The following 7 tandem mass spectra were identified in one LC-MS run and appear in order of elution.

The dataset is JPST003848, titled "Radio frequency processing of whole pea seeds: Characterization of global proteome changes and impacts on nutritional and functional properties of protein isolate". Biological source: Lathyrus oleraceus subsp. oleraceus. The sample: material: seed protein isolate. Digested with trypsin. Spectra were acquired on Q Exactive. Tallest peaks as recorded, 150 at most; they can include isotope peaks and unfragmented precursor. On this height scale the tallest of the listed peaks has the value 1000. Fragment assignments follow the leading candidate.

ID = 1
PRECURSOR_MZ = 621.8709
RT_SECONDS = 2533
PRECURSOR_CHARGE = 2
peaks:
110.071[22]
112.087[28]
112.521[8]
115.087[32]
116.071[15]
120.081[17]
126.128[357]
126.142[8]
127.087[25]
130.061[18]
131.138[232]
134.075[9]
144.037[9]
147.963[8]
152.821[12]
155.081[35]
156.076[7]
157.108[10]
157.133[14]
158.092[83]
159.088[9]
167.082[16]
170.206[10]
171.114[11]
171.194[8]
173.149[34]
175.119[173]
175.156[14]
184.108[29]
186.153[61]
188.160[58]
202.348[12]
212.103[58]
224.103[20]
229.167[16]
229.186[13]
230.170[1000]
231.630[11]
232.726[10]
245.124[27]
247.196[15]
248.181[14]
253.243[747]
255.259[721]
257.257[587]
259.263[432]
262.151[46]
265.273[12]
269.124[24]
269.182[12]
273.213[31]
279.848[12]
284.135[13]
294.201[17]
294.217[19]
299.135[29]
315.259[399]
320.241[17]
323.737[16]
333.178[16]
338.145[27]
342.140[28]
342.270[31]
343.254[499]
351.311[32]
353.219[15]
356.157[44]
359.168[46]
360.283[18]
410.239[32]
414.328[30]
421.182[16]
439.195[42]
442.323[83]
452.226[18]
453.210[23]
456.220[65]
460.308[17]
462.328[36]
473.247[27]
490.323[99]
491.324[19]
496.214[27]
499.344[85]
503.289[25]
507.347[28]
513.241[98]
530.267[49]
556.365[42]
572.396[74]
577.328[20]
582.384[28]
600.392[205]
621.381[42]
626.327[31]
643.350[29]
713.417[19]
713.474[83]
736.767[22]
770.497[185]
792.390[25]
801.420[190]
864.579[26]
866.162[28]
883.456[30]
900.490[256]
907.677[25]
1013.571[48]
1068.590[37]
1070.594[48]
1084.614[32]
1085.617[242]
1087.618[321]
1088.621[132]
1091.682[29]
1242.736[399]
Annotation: 112.087 Imm-R-NH3 | 126.128 reporter | 131.138 reporter | 157.108 y1-H2O | 158.092 y1-NH3 | 175.119 y1 | 230.170 intact tag | 245.124 y2-NH3 | 262.151 y2 | 269.124 int(GPN) | 299.135 int(PNS) | 315.259 a1 | 343.254 b1 | 356.157 int(GPNS) | 359.168 y3-NH3 | 414.328 a2 | 442.323 b2 | 456.220 y4-NH3 | 473.247 y4 | 499.344 b3 | 513.241 y5-NH3 | 530.267 y5 | 572.396 a4 | 582.384 b4-H2O | 600.392 b4 | 626.327 y6-NH3 | 643.350 y6 | 713.474 b5 | 770.497 b6 | 801.420 y8 | 883.456 y9-NH3 | 900.490 y9 | 1242.736 precursor
Call: (tmt)-IVGTLGPNSR
How sure: 0.99
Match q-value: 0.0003
Taxon: Pisum sativum

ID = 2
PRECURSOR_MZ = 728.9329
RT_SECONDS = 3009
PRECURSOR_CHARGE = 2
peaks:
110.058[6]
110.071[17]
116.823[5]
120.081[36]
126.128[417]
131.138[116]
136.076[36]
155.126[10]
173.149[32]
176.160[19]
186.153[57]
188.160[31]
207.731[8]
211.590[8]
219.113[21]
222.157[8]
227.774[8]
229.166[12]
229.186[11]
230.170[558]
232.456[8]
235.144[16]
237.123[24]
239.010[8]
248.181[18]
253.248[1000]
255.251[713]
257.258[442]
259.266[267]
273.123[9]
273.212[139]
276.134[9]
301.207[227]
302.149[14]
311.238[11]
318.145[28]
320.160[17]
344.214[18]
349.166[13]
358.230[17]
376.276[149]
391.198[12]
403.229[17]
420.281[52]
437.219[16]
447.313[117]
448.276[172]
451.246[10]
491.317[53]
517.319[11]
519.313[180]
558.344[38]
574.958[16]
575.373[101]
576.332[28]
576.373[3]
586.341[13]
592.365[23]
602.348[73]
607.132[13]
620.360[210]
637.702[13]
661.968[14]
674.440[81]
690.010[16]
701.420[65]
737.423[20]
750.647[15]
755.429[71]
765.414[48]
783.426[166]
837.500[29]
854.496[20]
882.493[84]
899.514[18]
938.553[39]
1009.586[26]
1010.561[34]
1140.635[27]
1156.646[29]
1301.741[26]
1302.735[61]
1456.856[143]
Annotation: 120.081 Imm-F | 126.128 reporter | 131.138 reporter | 136.076 Imm-Y | 230.170 intact tag | 273.212 a1 | 301.207 b1 | 302.149 int(FAT-H2O) | 320.160 int(FAT) | 376.276 y1 | 391.198 int(YVQ) | 420.281 a2 | 447.313 y2 | 448.276 b2 | 491.317 a3 | 519.313 b3 | 558.344 y3-NH3 | 575.373 y3 | 576.373 y3 M+1 | 592.365 a4 | 602.348 b4-H2O | 620.360 b4 | 674.440 y4 | 755.429 a5 | 765.414 b5-H2O | 783.426 b5 | 837.500 y5 | 854.496 a6 | 882.493 b6 | 938.553 y6 | 1009.586 y7 | 1156.646 y8 | 1456.856 precursor
Call: (tmt)-AFATYVQAK(tmt)
How sure: 0.99
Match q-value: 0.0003

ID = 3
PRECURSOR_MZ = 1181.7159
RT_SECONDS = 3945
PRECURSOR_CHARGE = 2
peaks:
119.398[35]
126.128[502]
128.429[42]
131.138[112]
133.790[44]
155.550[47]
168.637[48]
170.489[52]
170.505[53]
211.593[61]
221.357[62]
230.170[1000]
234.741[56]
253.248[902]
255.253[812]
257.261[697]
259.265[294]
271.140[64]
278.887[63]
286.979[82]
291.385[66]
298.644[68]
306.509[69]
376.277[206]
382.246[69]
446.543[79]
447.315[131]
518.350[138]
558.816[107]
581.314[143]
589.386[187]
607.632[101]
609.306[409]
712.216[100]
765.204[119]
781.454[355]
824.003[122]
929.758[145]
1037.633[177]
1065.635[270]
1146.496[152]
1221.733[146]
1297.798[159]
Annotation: 126.128 reporter | 131.138 reporter | 230.170 intact tag | 376.277 y1 | 447.315 y2 | 518.350 y3 | 581.314 a3 | 589.386 y4 | 609.306 b3 | 781.454 b10++ | 1037.633 a5 | 1065.635 b5 | 1297.798 y11
Call: (tmt)-YSEVK(tmt)PALTNLVAAAK(tmt)
How sure: 0.90
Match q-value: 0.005
Taxon: Pisum sativum

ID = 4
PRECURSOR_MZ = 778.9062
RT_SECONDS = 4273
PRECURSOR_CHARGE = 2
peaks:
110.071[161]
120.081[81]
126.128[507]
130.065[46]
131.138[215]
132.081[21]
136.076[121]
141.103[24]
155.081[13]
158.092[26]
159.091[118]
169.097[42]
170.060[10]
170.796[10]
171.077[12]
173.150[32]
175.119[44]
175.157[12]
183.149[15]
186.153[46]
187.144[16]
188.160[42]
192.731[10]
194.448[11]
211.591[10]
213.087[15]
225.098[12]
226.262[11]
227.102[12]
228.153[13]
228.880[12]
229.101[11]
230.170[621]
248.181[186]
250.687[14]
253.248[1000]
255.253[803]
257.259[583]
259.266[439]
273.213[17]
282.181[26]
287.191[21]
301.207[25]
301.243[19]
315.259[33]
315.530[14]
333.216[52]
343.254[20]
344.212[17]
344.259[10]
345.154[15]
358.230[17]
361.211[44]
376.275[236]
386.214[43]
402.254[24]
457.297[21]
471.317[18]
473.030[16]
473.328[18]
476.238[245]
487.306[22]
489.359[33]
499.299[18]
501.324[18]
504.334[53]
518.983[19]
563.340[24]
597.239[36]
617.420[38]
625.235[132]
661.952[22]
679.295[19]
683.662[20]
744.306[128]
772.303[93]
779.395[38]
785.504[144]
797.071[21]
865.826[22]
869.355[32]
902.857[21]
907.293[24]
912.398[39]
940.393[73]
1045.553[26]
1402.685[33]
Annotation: 120.081 Imm-F | 126.128 reporter | 131.138 reporter | 230.170 intact tag | 333.216 a1 | 361.211 b1 | 376.275 y1 | 476.238 b2 | 487.306 y2-NH3 | 504.334 y2 | 597.239 a3 | 617.420 y3 | 625.235 b3 | 744.306 a4 | 772.303 b4 | 785.504 y5 | 869.355 b5 | 912.398 a6 | 940.393 b6
Call: [+229.1629]-MDC[+45.9877]FPALQK[+229.1629]
How sure: 0.90
Taxon: Pisum sativum

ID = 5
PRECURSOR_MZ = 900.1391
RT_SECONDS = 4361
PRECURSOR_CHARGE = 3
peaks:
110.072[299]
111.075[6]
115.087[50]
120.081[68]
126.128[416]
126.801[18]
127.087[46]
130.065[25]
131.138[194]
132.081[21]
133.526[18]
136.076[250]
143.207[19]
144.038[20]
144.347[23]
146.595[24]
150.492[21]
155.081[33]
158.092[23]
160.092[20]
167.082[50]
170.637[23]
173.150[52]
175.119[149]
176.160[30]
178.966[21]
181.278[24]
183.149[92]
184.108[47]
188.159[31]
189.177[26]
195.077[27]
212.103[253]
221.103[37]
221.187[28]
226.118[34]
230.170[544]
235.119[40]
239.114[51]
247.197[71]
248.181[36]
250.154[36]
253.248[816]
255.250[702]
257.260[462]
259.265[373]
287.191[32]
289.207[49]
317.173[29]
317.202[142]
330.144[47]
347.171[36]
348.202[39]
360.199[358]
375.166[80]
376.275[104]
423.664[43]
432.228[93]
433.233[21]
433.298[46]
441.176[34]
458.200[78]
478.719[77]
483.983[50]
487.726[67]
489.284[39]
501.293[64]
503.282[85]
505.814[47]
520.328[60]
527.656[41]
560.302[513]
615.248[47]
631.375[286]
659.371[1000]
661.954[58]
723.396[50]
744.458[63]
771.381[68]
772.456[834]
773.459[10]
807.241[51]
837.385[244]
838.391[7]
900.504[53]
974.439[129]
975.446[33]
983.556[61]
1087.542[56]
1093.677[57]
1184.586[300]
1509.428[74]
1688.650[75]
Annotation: 110.072 Imm-H | 111.075 Imm-H M+1 | 120.081 Imm-F | 126.128 reporter | 127.087 int(GP-CO) | 131.138 reporter | 136.076 Imm-Y | 155.081 int(GP) | 158.092 y1-NH3 | 175.119 y1 | 184.108 int(PN-CO) | 212.103 int(PN) | 221.103 int(HT-H2O) | 230.170 intact tag | 239.114 int(HT) | 289.207 a1 | 317.202 b1 | 348.202 int(PLH) | 360.199 y3 | 375.166 int(PNY) | 458.200 y4-NH3 | 478.719 y8-H2O++ | 487.726 y8++ | 503.282 b2 | 560.302 b3 | 631.375 a4 | 659.371 b4 | 744.458 a5 | 772.456 b5 | 773.459 b5 M+1 | 837.385 y7 | 838.391 y7 M+1 | 974.439 y8 | 975.446 y8 M+1 | 983.556 b7 | 1184.586 y10
Call: (tmt)-SWGVLPNYTGPLPLHTNFDQGR
How sure: 0.99
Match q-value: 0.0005
Taxon: Pisum sativum

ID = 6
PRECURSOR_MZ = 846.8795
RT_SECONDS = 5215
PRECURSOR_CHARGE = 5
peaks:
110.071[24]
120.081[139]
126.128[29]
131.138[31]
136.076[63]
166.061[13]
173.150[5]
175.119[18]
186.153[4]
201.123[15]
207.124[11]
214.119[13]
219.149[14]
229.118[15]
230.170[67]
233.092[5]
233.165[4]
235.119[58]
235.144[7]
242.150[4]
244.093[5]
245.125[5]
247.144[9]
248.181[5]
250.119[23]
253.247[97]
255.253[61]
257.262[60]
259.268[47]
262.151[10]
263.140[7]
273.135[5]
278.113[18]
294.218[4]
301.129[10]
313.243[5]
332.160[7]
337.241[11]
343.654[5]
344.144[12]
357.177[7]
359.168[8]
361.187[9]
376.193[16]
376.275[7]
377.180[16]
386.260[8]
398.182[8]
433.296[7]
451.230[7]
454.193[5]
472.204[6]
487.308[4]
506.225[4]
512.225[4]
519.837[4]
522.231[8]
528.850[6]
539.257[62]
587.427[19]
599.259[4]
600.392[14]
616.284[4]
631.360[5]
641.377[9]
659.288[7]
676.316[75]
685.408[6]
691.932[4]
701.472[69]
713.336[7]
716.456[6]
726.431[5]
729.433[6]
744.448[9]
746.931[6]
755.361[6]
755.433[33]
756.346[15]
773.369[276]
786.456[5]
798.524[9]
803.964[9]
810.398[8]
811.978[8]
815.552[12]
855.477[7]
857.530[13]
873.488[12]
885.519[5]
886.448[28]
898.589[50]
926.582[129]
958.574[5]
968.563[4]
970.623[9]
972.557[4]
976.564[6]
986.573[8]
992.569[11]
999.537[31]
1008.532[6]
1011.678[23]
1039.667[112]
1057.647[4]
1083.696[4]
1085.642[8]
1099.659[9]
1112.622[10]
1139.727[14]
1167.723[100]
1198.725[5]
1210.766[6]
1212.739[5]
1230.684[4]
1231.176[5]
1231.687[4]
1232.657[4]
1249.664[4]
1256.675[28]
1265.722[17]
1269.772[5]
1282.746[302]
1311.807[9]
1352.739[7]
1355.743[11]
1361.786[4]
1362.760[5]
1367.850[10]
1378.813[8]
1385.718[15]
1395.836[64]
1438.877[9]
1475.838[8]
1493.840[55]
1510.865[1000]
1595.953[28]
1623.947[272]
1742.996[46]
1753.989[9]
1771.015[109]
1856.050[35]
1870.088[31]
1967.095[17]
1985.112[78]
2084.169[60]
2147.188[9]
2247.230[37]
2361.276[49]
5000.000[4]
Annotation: 110.071 Imm-H | 120.081 Imm-F | 126.128 reporter | 131.138 reporter | 136.076 Imm-Y | 175.119 y1 | 201.123 int(SL) | 207.124 int(PH-CO) | 214.119 int(VN) | 219.149 int(FV-CO) | 229.118 int(DL) | 230.170 intact tag | 235.119 int(PH) | 235.144 int(YV-CO) | 242.150 int(QL) | 244.093 int(QD) | 245.125 y2-NH3 | 247.144 int(FV) | 250.119 int(NY-CO) | 262.151 y2 | 263.140 int(YV) | 273.135 int(HY-CO) | 278.113 int(NY) | 294.218 b1++ | 301.129 int(HY) | 344.144 int(DLD) | 357.177 int(LQD) | 359.168 y3-NH3 | 361.187 int(FVN) | 376.193 y3 | 377.180 int(VNY) | 398.182 int(PHY) | 472.204 int(QDLD) | 487.308 int(K(tmt)E) | 506.225 int(NYVE) | 512.225 int(PHYN) | 522.231 y4-NH3 | 539.257 y4 | 587.427 b1 | 599.259 int(PHYNS) | 600.392 int(EIK(tmt)) | 631.360 int(K(tmt)EGS) | 659.288 y5-NH3 | 676.316 y5 | 701.472 b2 | 729.433 int(EIK(tmt)E) | 746.931 b9-H2O++ | 755.361 y6-H2O | 756.346 y6-NH3 | 773.369 y6 | 798.524 b3 | 803.964 b10-NH3++ | 886.448 y7 | 898.589 a4 | 926.582 b4 | 992.569 b13++ | 999.537 y8 | 1011.678 a5 | 1039.667 b5 | 1112.622 y9 | 1139.727 a6 | 1167.723 b6 | 1230.684 y19++ | 1231.176 y19++ M+1 | 1231.687 y19++ M+2 | 1256.675 y11 | 1265.722 b7-NH3 | 1282.746 b7 | 1367.850 a8 | 1378.813 b8-NH3 | 1385.718 y12 | 1395.836 b8 | 1493.840 b9-NH3 | 1510.865 b9 | 1595.953 a10 | 1623.947 b10 | 1753.989 b11-NH3 | 1771.015 b11 | 1856.050 y14 | 1870.088 b12 | 1967.095 b13-NH3 | 1985.112 y15 | 2084.169 y16 | 2147.188 b14 | 2247.230 y17 | 2361.276 y18
Call: (tmt)-K(tmt)NPQLQDLDIFVNYVEIK(tmt)EGSLLLPHYNSR
How sure: 0.99
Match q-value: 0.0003

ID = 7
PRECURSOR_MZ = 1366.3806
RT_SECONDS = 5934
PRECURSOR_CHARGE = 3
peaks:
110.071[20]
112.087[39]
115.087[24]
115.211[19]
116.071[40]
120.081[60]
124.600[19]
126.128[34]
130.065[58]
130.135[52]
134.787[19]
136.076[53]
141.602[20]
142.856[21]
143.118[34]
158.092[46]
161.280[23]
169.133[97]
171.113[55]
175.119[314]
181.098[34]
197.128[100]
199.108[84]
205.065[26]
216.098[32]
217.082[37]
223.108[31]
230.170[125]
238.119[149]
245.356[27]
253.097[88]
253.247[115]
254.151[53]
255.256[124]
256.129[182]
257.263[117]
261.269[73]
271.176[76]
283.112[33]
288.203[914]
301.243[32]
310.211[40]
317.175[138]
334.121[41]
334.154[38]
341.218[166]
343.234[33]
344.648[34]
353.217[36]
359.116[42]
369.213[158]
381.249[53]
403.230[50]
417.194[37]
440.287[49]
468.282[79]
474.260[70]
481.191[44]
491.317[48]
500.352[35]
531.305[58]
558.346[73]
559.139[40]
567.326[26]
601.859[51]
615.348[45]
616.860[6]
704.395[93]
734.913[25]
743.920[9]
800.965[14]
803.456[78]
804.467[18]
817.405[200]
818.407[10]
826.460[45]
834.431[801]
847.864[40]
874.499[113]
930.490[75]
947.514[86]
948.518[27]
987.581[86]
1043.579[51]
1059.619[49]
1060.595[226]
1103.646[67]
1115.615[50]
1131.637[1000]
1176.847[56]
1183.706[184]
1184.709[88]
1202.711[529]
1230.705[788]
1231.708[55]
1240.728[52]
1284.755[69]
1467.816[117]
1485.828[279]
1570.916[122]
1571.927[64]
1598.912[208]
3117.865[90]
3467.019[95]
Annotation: 112.087 Imm-R-NH3 | 120.081 Imm-F | 126.128 reporter | 130.135 reporter | 136.076 Imm-Y | 143.118 int(AV-CO) | 158.092 y1-NH3 | 169.133 int(VP-CO) | 171.113 int(AV) | 175.119 y1 | 181.098 int(PT-H2O) | 197.128 int(VP) | 199.108 int(PT) | 217.082 int(DT) | 230.170 intact tag | 238.119 int(PTG-H2O) | 256.129 int(PTG) | 271.176 y2-NH3 | 288.203 y2 | 310.211 int(PVI) | 334.121 int(WM(ox)) | 334.154 int(FW) | 369.213 int(AVPT) | 381.249 int(IAVP) | 403.230 y3 | 468.282 int(PTGIV) | 474.260 b6++ | 481.191 int(FWM(ox)) | 615.348 int(PTGIVF) | 704.395 y6 | 803.456 y7 | 817.405 b5-NH3 | 818.407 b5-NH3 M+1 | 834.431 b5 | 874.499 y8 | 930.490 b6-NH3 | 947.514 b6 | 948.518 b6 M+1 | 987.581 y9 | 1043.579 b7-NH3 | 1060.595 b7 | 1103.646 a8 | 1131.637 b8 | 1183.706 y11 | 1184.709 y11 M+1 | 1202.711 a9 | 1230.705 b9 | 1231.708 b9 M+1 | 1284.755 y12 | 1467.816 b12-H2O | 1485.828 b12 | 1570.916 a13 | 1571.927 a13 M+1 | 1598.912 b13
Call: (tmt)-FREGDIIAVPTGIVFWM(ox)YNDQDTPVIAVSLTDIR
How sure: 0.90
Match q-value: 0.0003